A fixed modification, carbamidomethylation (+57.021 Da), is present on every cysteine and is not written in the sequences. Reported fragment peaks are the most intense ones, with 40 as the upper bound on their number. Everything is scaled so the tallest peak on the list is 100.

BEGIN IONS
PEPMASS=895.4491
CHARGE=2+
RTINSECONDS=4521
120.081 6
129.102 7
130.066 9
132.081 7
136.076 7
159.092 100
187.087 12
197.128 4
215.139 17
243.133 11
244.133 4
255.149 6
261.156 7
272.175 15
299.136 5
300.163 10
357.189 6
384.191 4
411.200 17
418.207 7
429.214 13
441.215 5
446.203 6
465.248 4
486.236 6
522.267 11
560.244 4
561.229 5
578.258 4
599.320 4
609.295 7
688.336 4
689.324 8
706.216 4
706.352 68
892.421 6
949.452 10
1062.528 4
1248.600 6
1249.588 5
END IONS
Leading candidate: EIWLGEIGWPSGGFNK (almost certain)
Chemical formula: C85H120N20O23
Calculated monoisotopic mass: 1788.8835 Da
Precursor error: +0.1 ppm
Matched intensity: 76%
Backbone bonds with an ion: 12 of 15
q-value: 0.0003
Protein match: glucan endo-1,3-beta-D-glucosidase (PROFUN_02186, A0A2P6NZE0)
Taxon: Planoprotostelium fungivorum
Observed mass: 1788.884 Da
Explained peaks: y2 (261.156); y4 (465.248); y5 (522.267); y6 (609.295); y7 (706.352); y8 (892.421); y9 (949.452); y10 (1062.528); y12 (1248.600); b2 (243.133); b3 (429.214); b5 (599.320); y1-H2O (129.102); y2-NH3 (244.133); y7-H2O (688.336); y7-NH3 (689.324); b3-H2O (411.200); a2 (215.139); internal PSGG (299.136); internal WLG (357.189); internal PSGGF (446.203); internal WLGE (486.236); internal PSGGFN (560.244); Imm-F (120.081); Imm-W (159.092)

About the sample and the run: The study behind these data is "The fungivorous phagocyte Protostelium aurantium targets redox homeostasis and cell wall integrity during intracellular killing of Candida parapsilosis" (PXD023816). Organisms in this study: Lodderomyces parapsilosis and Planoprotostelium fungivorum. Experimental condition: material: amoeba trophozoite cytoplasmic granules; medium: 2 mM phosphate buffer with Candida parapsilosis as food; extract: 2% acetic acid extract of membrane pellet, 10 kDa concentrated. The peptides come from proteins digested with trypsin. Measured on Q Exactive HF.